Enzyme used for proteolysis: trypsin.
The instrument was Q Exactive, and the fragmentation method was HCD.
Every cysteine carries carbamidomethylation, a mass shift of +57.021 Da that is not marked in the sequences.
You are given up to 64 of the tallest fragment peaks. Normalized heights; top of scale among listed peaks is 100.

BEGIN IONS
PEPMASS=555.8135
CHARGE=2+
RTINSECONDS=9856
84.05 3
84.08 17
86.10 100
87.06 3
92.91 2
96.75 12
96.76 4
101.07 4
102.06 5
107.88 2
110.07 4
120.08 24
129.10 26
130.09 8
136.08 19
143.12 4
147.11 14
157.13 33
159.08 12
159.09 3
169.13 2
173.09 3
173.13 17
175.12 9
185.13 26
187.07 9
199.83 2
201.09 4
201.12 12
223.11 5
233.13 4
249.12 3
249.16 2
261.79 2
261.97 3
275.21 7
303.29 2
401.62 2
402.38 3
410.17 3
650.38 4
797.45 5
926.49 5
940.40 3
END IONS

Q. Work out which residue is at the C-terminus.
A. K = lysine.

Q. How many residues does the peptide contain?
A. 9 residues in total.

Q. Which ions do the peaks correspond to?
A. 147.11 y(1) +K, 275.21 y(2) +K, 650.38 y(5) +FDI, 797.45 y(6) +F, 926.49 y(7) +E, 185.13 b(2) +LA, 129.10 y(1)-H2O, 130.09 y(1)-NH3, 157.13 a(2), 173.09 internal-AE-CO, 201.09 internal-AE, 410.17 internal-FFD, 84.05 E-H2O immonium, 84.08 K-NH3 immonium, 86.10 L/I immonium, 102.06 E immonium, 120.08 F immonium

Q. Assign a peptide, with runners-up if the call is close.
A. LAEFFDIKK [confident]

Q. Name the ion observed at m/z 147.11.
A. m/z 147.11: y(1), the last residue (K), charge 1+.